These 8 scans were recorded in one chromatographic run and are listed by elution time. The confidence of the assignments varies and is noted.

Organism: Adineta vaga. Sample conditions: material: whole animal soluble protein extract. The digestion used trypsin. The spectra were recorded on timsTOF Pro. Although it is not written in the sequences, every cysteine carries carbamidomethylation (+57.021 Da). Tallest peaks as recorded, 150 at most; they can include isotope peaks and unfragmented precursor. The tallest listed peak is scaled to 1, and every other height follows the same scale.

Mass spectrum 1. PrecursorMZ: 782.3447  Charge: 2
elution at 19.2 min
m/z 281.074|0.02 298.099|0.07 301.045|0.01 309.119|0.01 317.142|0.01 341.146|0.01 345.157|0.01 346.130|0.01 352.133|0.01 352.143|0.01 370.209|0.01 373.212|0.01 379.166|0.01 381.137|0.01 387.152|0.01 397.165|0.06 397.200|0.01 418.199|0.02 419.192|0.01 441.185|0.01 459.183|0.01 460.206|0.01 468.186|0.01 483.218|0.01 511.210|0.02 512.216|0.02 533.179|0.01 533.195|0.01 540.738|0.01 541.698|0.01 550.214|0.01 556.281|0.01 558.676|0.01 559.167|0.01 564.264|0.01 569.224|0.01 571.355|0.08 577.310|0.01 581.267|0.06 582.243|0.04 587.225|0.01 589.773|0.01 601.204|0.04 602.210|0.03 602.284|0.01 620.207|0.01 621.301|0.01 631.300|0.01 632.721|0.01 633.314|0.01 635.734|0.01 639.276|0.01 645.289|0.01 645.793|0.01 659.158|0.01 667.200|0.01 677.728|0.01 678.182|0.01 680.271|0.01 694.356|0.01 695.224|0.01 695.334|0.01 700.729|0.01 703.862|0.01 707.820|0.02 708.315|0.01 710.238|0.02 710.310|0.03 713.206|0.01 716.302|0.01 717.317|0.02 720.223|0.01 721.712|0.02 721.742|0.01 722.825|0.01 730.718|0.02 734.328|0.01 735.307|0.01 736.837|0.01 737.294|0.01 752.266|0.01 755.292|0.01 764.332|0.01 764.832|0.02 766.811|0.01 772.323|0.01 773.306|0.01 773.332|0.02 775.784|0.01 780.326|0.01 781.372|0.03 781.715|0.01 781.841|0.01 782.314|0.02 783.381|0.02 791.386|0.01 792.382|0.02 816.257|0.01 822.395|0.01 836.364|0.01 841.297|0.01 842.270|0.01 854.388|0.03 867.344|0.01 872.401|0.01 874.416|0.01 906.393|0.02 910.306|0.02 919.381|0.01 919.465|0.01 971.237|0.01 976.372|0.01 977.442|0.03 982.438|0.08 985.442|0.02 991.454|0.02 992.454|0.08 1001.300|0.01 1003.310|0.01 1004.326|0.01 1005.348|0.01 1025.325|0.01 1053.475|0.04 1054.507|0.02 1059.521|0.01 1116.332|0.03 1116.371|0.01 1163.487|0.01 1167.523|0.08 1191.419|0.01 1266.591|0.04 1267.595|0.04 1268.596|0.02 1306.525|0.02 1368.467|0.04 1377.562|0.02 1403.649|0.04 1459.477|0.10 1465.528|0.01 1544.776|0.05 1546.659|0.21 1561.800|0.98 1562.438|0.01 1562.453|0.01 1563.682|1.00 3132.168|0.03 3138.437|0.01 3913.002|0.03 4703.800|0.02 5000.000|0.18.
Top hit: CHVNAQCIYNER (99%)
Explained intensity: 35%
Assigned peaks: 298.099 = b2 | 397.165 = b3 | 418.199 = y3 | 483.218 = y7-NH3(2+) | 511.210 = b4 | 581.267 = y4 | 582.243 = b5 | 694.356 = y5 | 710.310 = b6 | 773.332 = p-H2O(2+) | 836.364 = y6-H2O | 854.388 = y6 | 982.438 = y7 | 1053.475 = y8 | 1167.523 = y9 | 1266.591 = y10 | 1267.595 = y10+i | 1268.596 = y10+2i | 1403.649 = y11 | 1563.682 = p

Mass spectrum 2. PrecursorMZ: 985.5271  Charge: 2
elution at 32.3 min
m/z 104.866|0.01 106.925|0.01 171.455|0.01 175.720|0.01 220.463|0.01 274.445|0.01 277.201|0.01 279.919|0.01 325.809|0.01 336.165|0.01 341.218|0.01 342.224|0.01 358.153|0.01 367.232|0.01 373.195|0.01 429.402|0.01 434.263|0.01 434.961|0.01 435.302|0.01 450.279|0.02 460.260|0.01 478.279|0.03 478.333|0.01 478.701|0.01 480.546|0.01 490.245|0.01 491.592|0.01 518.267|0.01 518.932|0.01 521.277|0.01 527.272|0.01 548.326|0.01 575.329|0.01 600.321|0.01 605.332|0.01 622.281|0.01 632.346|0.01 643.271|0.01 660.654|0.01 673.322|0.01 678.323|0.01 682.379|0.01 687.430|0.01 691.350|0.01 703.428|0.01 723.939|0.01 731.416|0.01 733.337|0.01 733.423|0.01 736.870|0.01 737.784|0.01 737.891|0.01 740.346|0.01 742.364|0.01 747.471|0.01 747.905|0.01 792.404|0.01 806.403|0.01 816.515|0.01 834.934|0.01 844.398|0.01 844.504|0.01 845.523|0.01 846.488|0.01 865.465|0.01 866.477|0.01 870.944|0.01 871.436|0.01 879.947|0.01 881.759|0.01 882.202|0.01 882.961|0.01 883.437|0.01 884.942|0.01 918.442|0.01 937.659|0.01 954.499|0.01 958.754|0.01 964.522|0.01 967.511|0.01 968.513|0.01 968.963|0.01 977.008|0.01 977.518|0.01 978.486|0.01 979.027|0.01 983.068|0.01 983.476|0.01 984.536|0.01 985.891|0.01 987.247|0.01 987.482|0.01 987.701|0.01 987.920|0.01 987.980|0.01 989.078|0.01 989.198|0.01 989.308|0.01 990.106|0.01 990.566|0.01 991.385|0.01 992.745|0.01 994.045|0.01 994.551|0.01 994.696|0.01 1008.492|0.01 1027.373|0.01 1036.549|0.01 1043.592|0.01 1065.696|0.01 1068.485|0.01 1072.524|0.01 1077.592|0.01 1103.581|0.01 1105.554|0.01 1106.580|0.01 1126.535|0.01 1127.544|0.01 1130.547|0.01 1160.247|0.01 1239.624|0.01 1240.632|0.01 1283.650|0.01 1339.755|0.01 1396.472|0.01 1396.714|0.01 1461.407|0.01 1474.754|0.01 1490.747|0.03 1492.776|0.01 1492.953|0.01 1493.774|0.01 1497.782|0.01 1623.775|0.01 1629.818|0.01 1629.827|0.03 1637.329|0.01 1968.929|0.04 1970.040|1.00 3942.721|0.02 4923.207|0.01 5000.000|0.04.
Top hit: LVQHPGVICTPHLGANTR (60%)
Assigned peaks: 341.218 = b3 | 450.279 = a4 | 460.260 = b4-H2O | 478.279 = b4 | 518.267 = y5 | 575.329 = b5 | 632.346 = b6 | 703.428 = a7 | 731.416 = b7 | 737.891 = y14-H2O(2+) | 806.403 = y15-H2O(2+) | 844.504 = b8 | 865.465 = y8 | 870.944 = y16-NH3(2+) | 977.008 = p-NH3(2+) | 977.518 = p-NH3(2+)+i | 1126.535 = y10 | 1127.544 = y10+i | 1239.624 = y11 | 1240.632 = y11+i | 1474.754 = y14-H2O | 1492.776 = y14 | 1493.774 = y14+i | 1629.827 = y15 | 1970.040 = p

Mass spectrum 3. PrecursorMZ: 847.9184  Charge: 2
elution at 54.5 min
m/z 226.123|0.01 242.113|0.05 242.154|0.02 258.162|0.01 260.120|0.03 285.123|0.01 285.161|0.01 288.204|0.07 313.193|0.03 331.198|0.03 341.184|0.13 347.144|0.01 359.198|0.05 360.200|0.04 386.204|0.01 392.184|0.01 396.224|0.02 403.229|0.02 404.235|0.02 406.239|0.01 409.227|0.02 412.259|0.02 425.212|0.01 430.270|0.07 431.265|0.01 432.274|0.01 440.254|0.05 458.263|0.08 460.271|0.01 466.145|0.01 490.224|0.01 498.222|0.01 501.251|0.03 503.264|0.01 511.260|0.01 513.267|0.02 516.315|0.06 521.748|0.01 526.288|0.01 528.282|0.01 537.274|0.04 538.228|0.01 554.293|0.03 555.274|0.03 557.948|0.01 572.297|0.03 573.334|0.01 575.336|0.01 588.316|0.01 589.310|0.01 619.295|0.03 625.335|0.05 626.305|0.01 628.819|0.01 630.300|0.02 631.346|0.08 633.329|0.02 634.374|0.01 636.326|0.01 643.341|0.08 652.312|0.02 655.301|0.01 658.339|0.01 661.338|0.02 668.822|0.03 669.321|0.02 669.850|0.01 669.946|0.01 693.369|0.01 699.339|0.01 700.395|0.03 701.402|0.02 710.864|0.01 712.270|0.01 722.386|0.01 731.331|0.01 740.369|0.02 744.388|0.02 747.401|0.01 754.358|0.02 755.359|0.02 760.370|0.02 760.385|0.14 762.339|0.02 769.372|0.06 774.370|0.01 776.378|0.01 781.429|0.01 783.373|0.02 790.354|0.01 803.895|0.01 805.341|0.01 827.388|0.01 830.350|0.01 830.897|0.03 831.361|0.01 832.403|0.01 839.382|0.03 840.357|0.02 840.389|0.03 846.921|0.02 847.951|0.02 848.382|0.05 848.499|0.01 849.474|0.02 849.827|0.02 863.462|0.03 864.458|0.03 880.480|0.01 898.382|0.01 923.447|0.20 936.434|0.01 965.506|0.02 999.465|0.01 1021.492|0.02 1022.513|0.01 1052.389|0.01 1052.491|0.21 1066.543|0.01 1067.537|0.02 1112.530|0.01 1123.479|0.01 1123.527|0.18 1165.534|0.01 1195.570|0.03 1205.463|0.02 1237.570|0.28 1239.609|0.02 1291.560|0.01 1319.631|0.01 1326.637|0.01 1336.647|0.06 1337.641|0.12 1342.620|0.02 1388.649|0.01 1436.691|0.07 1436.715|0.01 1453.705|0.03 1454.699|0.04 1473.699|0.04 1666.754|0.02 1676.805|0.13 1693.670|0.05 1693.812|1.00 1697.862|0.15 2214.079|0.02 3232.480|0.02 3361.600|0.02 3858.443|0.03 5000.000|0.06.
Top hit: TGTVVNAEYEDLDIR (99%)
Explained intensity: 36%
Assigned peaks: 242.113 = b3-H2O | 260.120 = b3 | 288.204 = y2 | 331.198 = a4 | 341.184 = b4-H2O | 359.198 = b4 | 386.204 = y3-NH3 | 403.229 = y3 | 440.254 = b5-H2O | 458.263 = b5 | 516.315 = y4 | 554.293 = b6-H2O | 555.274 = b6-NH3 | 572.297 = b6 | 619.295 = y10(2+) | 625.335 = b7-H2O | 626.305 = b7-NH3 | 631.346 = y5 | 643.341 = b7 | 668.822 = y11(2+) | 669.321 = y11(2+)+i | 760.370 = y13-NH3(2+) | 760.385 = y6 | 923.447 = y7 | 1052.491 = y8 | 1123.527 = y9 | 1237.570 = y10 | 1319.631 = y11-NH3 | 1336.647 = y11
Further peaks fit a co-eluting peptide: LQQMETTYLGDLQR (2+), giving 501.251 = b4 | 864.458 = y7 | 965.506 = y8 | 1326.637 = y11 | 1454.699 = y12

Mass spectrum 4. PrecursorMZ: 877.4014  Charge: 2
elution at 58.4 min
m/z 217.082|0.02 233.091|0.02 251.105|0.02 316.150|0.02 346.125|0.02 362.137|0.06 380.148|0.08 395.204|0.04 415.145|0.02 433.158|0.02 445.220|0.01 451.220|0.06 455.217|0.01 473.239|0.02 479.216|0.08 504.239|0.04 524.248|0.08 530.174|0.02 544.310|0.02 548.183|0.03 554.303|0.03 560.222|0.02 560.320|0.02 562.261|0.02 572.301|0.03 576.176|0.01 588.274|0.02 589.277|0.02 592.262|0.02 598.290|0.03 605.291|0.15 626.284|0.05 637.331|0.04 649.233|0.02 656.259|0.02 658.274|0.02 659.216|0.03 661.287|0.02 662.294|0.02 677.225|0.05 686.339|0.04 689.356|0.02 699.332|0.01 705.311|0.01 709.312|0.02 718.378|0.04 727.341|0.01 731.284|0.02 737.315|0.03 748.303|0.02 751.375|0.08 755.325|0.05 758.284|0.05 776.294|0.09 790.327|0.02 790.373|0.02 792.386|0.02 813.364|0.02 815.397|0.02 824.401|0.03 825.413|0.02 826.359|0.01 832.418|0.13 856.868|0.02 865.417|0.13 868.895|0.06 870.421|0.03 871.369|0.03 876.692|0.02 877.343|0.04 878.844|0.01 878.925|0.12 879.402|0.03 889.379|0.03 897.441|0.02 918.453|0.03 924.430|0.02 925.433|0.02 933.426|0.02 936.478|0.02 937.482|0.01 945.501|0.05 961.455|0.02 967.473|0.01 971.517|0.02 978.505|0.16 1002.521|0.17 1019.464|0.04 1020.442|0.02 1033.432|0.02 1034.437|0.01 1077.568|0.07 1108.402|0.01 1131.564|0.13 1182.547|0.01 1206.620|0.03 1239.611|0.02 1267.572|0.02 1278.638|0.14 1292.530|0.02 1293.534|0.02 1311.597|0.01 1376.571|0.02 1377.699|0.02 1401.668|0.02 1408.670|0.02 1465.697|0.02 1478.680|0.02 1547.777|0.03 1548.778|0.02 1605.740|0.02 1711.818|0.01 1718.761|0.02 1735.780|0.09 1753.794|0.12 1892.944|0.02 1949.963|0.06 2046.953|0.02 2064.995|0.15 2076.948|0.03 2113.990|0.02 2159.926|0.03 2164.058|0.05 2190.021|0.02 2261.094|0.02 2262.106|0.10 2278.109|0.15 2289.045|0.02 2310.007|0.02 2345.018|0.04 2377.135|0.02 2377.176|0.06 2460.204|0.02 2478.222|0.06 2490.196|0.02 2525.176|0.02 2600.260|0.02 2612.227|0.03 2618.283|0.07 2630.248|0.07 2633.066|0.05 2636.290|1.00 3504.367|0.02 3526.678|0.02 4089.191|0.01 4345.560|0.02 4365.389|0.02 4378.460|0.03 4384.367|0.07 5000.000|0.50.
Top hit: TDESDEVLNNLEYGR (99%)
Explained intensity: 17%
Assigned peaks: 217.082 = b2 | 346.125 = b3 | 395.204 = y3 | 415.145 = b4-H2O | 433.158 = b4 | 524.248 = y4 | 530.174 = b5-H2O | 548.183 = b5 | 637.331 = y5 | 649.233 = a6 | 659.216 = b6-H2O | 677.225 = b6 | 748.303 = a7 | 751.375 = y6 | 758.284 = b7-H2O | 776.294 = b7 | 865.417 = y7 | 871.369 = b8-H2O | 889.379 = b8 | 978.505 = y8 | 1077.568 = y9 | 1206.620 = y10 | 1408.670 = y12 | 1753.794 = p

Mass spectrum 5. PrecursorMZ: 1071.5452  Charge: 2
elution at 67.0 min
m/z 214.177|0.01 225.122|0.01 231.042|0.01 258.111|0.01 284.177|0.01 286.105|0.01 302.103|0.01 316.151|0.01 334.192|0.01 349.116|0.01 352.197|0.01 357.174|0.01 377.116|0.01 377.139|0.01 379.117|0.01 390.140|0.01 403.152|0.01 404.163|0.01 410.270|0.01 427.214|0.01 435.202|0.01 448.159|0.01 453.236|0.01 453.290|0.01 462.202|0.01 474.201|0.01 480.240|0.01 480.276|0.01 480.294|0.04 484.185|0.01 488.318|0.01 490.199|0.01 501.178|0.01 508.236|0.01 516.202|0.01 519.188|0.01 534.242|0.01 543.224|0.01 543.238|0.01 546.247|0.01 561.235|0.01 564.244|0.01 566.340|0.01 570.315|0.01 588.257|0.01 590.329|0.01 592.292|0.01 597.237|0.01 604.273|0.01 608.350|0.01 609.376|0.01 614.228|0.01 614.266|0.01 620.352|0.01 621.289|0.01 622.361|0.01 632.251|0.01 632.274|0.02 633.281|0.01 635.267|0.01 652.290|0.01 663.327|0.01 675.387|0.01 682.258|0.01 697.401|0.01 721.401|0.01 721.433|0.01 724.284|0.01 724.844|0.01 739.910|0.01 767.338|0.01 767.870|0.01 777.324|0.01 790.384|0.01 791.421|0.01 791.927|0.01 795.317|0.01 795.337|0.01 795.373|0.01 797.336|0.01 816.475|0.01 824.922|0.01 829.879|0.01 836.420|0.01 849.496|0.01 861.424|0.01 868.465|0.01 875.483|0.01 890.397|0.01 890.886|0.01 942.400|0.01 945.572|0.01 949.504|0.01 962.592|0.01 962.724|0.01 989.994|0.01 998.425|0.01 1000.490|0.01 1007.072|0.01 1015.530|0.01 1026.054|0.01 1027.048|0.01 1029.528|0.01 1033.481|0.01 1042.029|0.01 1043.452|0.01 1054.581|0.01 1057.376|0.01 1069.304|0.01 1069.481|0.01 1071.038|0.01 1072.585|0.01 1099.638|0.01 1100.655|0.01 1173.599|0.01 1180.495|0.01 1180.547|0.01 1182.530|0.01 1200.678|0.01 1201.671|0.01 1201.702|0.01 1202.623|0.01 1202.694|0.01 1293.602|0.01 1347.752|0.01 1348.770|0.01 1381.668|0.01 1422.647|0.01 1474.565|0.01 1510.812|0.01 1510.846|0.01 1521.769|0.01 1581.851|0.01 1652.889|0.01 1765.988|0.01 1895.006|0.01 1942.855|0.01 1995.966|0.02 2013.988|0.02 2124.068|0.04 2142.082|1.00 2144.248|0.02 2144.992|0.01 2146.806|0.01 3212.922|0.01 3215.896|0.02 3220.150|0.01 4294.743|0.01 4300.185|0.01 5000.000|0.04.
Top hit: SCELAAYFTHIQLQPVHK (60%); alternatively SCELAAYFTHLQLQPVHK (30%)
Leucine and isoleucine cannot be told apart here.
Assigned peaks, assuming the first: 284.177 = y2 | 349.116 = a3 | 377.116 = b3 | 462.202 = a4 | 480.294 = y4 | 490.199 = b4 | 543.224 = b5-H2O | 561.235 = b5 | 604.273 = a6 | 608.350 = y5 | 614.266 = b6-H2O | 632.274 = b6 | 633.281 = b6+i | 721.433 = y6 | 767.338 = a7 | 767.870 = b13(2+) | 777.324 = b7-H2O | 791.421 = y13(2+) | 791.927 = y13(2+)+i | 795.337 = b7 | 849.496 = y7 | 942.400 = b8 | 962.592 = y8 | 989.994 = b17-NH3(2+) | 1043.452 = b9 | 1099.638 = y9 | 1180.495 = b10 | 1200.678 = y10 | 1201.671 = y10+i | 1293.602 = b11 | 1347.752 = y11 | 1510.812 = y12 | 1581.851 = y13 | 1652.889 = y14 | 1765.988 = y15 | 1895.006 = y16 | 1995.966 = b17 | 2142.082 = p

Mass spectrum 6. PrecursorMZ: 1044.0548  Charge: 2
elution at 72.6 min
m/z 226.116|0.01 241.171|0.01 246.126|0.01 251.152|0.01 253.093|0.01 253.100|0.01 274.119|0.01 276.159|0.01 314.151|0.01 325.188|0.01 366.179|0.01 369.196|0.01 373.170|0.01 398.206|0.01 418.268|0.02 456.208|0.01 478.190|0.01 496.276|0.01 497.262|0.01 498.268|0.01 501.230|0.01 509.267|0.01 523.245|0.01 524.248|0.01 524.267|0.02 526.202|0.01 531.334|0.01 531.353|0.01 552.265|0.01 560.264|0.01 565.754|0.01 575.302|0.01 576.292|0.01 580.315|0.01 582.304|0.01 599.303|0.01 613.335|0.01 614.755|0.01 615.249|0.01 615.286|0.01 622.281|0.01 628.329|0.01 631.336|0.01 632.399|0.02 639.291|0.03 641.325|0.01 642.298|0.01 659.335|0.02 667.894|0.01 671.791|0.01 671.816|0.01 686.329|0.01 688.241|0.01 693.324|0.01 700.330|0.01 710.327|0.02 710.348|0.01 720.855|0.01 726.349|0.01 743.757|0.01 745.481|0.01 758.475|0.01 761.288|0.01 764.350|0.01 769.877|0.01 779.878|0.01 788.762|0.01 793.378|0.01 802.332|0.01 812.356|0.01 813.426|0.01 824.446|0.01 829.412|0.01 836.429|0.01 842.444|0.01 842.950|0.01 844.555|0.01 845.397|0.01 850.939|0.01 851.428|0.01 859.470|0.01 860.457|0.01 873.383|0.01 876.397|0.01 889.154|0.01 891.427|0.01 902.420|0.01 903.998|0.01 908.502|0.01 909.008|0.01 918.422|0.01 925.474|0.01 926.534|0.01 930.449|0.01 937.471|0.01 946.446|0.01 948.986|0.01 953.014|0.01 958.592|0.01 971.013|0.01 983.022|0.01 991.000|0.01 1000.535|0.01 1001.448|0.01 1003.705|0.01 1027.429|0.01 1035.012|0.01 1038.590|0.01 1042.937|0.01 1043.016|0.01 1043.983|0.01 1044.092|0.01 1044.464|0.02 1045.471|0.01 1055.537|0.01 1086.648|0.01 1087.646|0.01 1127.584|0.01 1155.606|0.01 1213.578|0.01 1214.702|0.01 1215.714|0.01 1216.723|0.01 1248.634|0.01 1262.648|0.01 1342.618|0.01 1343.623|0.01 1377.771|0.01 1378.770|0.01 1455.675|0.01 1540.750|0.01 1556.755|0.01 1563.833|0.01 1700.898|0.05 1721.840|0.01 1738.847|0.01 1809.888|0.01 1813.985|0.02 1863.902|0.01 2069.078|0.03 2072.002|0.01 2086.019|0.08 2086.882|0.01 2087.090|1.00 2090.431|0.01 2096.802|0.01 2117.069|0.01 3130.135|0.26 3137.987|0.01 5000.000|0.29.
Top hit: SWIHDAYQQNVLTLSALK (90%)
Explained intensity: 55%
Assigned peaks: 246.126 = a2 | 274.119 = b2 | 369.196 = b3-H2O | 418.268 = y4 | 524.267 = b4 | 531.353 = y5 | 622.281 = b10(2+) | 632.399 = y6 | 639.291 = b5 | 671.816 = b11(2+) | 710.327 = b6 | 745.481 = y7 | 769.877 = b13-H2O(2+) | 842.444 = y15-NH3(2+) | 842.950 = y15-NH3(2+)+i | 844.555 = y8 | 845.397 = a7 | 873.383 = b7 | 958.592 = y9 | 1000.535 = y17(2+) | 1001.448 = b8 | 1086.648 = y10 | 1214.702 = y11 | 1215.714 = y11+i | 1342.618 = b11 | 1343.623 = b11+i | 1377.771 = y12 | 1378.770 = y12+i | 1556.755 = b13 | 1563.833 = y14 | 1700.898 = y15 | 1738.847 = b15-H2O | 1809.888 = b16-H2O | 1813.985 = y16 | 2087.090 = p

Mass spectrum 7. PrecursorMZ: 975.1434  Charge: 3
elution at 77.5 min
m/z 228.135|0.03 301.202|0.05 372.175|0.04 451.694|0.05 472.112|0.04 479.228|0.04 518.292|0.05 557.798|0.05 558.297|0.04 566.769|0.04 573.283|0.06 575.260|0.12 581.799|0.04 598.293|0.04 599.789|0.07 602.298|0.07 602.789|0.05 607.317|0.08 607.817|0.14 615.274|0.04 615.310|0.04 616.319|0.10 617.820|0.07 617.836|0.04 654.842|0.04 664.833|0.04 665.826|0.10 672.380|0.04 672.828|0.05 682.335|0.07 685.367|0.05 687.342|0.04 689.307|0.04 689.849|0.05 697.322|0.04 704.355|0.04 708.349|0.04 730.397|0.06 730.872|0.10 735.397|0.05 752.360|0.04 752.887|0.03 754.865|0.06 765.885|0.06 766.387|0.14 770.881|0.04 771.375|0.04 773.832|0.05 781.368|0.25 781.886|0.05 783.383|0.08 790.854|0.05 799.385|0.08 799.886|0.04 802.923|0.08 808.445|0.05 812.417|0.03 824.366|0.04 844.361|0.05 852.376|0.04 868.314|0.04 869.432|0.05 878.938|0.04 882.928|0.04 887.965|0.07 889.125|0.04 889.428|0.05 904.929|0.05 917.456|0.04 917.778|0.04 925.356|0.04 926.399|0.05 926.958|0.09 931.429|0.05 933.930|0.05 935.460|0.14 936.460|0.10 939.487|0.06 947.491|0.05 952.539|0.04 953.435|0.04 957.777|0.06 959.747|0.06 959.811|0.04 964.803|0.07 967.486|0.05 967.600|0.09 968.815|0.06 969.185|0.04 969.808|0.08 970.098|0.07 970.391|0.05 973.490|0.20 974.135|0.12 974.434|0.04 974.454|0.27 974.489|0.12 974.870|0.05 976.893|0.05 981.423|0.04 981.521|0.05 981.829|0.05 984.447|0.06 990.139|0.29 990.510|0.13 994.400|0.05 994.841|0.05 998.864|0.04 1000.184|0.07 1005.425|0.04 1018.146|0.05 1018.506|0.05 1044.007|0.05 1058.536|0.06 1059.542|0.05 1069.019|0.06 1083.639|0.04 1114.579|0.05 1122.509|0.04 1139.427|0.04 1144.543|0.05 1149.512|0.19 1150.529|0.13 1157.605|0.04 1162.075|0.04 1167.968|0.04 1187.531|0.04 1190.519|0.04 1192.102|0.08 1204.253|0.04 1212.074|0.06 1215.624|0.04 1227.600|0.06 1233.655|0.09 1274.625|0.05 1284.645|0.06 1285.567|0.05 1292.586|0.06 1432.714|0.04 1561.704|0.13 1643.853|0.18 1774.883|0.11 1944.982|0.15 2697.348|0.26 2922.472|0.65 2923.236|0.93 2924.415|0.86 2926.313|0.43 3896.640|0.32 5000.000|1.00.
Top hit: KLAGDANLEFTAMPALMPAEVQM(ox)DSEK (60%)
Assigned peaks: 575.260 = y10(2+) | 607.317 = b12-H2O(2+) | 616.319 = b12(2+) | 672.828 = b13-H2O(2+) | 689.307 = y6-CH4SO | 697.322 = y12(2+) | 765.885 = b15(2+) | 781.368 = y14(2+) | 852.376 = y7 | 878.938 = b17-H2O(2+) | 981.423 = y8 | 1149.512 = y10 | 1643.853 = b16 | 1774.883 = b17

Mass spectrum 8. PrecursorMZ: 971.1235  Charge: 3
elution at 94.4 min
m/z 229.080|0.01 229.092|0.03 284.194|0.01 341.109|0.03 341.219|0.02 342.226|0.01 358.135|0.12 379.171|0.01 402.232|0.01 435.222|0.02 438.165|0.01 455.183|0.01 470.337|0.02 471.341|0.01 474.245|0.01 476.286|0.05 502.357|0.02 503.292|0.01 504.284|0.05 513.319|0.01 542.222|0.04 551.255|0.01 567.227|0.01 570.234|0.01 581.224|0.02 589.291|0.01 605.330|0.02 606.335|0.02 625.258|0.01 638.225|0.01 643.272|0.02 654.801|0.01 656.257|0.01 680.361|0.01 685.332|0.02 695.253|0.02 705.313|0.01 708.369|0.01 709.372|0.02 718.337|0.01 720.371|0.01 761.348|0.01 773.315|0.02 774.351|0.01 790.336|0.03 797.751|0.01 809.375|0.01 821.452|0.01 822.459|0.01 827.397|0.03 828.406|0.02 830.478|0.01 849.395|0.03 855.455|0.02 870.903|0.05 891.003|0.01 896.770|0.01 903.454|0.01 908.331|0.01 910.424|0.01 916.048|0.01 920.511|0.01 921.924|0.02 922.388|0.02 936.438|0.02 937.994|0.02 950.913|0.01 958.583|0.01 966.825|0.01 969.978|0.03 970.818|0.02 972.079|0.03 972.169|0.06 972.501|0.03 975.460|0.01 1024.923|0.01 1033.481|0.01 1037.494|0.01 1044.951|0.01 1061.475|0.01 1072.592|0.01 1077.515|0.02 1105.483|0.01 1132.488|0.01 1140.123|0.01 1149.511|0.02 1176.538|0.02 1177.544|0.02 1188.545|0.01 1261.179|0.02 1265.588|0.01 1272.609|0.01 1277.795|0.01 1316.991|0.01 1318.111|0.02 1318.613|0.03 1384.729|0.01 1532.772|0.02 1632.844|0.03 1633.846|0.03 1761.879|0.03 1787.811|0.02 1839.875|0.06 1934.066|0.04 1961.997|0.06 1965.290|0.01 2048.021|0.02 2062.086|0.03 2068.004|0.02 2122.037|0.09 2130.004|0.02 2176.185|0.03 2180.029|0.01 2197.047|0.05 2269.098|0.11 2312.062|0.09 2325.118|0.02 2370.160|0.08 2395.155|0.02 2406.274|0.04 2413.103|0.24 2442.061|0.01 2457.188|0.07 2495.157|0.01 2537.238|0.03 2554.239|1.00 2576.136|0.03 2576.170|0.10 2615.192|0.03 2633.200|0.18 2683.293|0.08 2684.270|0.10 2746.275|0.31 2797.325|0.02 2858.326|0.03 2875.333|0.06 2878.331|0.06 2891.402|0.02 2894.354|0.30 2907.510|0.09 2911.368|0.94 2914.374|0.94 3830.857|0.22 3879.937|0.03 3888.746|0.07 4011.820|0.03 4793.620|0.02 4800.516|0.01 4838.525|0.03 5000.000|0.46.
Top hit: NNEPSTFCSIEFFEHELQMTPIIK (99%)
Explained intensity: 37%
Assigned peaks: 229.092 = b2 | 341.109 = b3-NH3 | 358.135 = b3 | 438.165 = b4-NH3 | 455.183 = b4 | 470.337 = y4 | 542.222 = b5 | 605.330 = y10(2+) | 625.258 = b6-H2O | 643.272 = b6 | 773.315 = b7-NH3 | 790.336 = b7 | 830.478 = y7 | 937.994 = y15(2+) | 1072.592 = y9 | 1105.483 = b18(2+) | 1132.488 = b10-H2O | 1632.844 = y13 | 1633.846 = y13+i | 1761.879 = y14 | 1961.997 = y16 | 2122.037 = y17 | 2269.098 = y18 | 2370.160 = y19 | 2442.061 = b20 | 2457.188 = y20 | 2537.238 = y21-NH3 | 2554.239 = y21 | 2683.293 = y22 | 2797.325 = y23 | 2911.368 = p